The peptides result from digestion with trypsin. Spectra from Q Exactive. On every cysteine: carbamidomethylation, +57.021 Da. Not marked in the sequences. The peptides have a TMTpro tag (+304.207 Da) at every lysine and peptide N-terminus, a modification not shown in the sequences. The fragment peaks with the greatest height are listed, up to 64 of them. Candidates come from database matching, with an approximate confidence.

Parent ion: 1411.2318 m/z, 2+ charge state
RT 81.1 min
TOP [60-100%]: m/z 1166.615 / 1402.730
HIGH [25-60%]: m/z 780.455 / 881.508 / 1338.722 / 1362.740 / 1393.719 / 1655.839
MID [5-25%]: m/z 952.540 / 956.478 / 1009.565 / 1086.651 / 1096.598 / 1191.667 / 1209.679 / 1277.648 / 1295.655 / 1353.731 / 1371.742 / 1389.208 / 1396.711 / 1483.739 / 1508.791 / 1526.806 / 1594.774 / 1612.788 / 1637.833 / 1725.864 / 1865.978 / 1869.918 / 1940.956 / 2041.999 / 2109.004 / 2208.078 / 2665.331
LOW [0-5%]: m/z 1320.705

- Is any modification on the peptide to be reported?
  Yes. What should be reported: phosphorylation on Y16.

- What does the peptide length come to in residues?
  Its length is 19 residues.

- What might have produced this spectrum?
  TFNLTAGSLESTEPIY(ph)VYK (high) / TFNLTAGSLESTEPIYVY(ph)K (very low)

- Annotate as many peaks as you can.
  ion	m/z
b4	780.455
b5	881.508
b6	952.540
y4	956.478
b7	1009.565
b8	1096.598
y6	1166.615
b9-H2O	1191.667
b9	1209.679
y7-H2O	1277.648
y7	1295.655
b10-H2O	1320.705
b10	1338.722
y8	1396.711
p-NH3(2+)	1402.730
y9	1483.739
b12-H2O	1508.791
b12	1526.806
y10-H2O	1594.774
y10	1612.788
b13-H2O	1637.833
b13	1655.839
y11	1725.864
b15	1865.978
y13	1869.918
y14	1940.956
y15	2041.999
b16	2109.004
b17	2208.078